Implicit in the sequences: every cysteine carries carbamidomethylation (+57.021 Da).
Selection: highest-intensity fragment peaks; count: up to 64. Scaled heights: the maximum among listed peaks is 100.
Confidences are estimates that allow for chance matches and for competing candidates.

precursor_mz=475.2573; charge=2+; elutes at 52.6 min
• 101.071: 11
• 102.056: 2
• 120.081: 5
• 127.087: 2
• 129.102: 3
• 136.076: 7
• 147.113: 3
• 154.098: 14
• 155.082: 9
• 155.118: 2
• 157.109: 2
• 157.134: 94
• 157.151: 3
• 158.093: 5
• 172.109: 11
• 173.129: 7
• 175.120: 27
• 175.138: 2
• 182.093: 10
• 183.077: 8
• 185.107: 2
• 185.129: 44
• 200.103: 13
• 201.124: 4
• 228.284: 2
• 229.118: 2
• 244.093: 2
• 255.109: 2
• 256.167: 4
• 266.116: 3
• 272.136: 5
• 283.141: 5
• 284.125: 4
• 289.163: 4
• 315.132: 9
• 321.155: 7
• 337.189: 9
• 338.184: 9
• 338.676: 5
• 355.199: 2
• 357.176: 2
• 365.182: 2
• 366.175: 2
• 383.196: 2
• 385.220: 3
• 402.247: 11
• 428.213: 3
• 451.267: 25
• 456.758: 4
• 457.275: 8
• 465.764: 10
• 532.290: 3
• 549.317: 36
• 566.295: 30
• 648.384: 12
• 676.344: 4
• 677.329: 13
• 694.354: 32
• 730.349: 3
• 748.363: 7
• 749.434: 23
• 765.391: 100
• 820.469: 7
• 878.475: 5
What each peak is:
- 175.12: y(1) +R
- 338.18: y(2) +Y
- 451.27: y(3) +L
- 566.30: y(4) +D
- 694.35: y(5) +Q
- 765.39: y(6) +A
- 383.20: y(6)++
- 878.48: y(7) +L
- 185.13: b(2) +AL
- 256.17: b(3) +A
- 157.11: y(1)-H2O
- 158.09: y(1)-NH3
- 321.16: y(2)-NH3
- 676.34: y(5)-H2O
- 677.33: y(5)-NH3
- 338.68: y(5)-H2O++
- 748.36: y(6)-NH3
- 157.13: a(2)
- 201.12: int DL-CO
- 229.12: int DL
- 244.09: int QD
- 315.13: int AQD
- 357.18: int QDL
- 428.21: int LAQD
- 101.07: imm(Q)
- 136.08: imm(Y)
ID: ALAQDLYR (prob. 99%)
PTMs: none | Elemental formula: C42H68N12O13 | Error: -3.0 ppm | Backbone bonds with an ion: 7 of 7 | Protein match: glutamine--fructose-6-phosphate transaminase (isomerizing) (101743496, A0A8R2ALC1) | Protein's organism: Bombyx mori | Observed mass: 948.500 Da | Order taken from the database: none
Probably mixed in: QATVFLNR, charge 2, m/z 474.77; its peaks: b(2) 200.10, y(2) 289.16, y(3) 402.25, y(4) 549.32, y(5) 648.38, y(6) 749.43, y(7) 820.47

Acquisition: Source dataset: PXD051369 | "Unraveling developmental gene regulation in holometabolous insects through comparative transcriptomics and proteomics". organism=Bombyx mori. For digestion, trypsin was used. MS2 spectra: HCD, acquired on Orbitrap Exploris 480.